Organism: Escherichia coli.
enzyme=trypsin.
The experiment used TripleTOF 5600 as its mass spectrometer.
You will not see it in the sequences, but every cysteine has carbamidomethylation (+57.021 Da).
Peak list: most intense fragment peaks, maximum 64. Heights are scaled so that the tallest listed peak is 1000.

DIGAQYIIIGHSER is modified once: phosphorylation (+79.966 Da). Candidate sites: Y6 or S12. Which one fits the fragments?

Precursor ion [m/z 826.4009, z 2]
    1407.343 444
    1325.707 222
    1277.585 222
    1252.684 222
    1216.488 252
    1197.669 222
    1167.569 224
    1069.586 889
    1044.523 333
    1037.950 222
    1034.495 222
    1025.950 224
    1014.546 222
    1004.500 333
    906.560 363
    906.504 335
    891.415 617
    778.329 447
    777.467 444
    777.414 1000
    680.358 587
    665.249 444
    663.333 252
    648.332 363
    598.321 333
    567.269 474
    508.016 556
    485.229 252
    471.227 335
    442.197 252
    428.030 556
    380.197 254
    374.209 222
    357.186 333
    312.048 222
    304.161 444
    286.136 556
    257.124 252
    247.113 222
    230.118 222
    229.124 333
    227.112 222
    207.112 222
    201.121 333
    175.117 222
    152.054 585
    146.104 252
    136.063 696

Localization to S12 is in line with y5 at 665.249, y6 at 778.329 and y7 at 891.415; localization to Y6 is not. The site is S12, that is, DIGAQYIIIGHS[+79.9663]ER.

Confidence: very high, 99%
Peak assignments: 175.117: y1 | 304.161: y2 | 665.249: y5 | 778.329: y6 | 891.415: y7 | 1004.500: y8 | 1167.569: y9 | 229.124: b2 | 286.136: b3 | 357.186: b4 | 485.229: b5 | 567.269: y5-H3PO4 | 680.358: y6-H3PO4 | 906.504: y8-H3PO4 | 1069.586: y9-H3PO4 | 1277.585: y10-H2O | 1325.707: y12-H3PO4 | 201.121: a2 | 777.414: p-H3PO4++ | 257.124: int. GAQ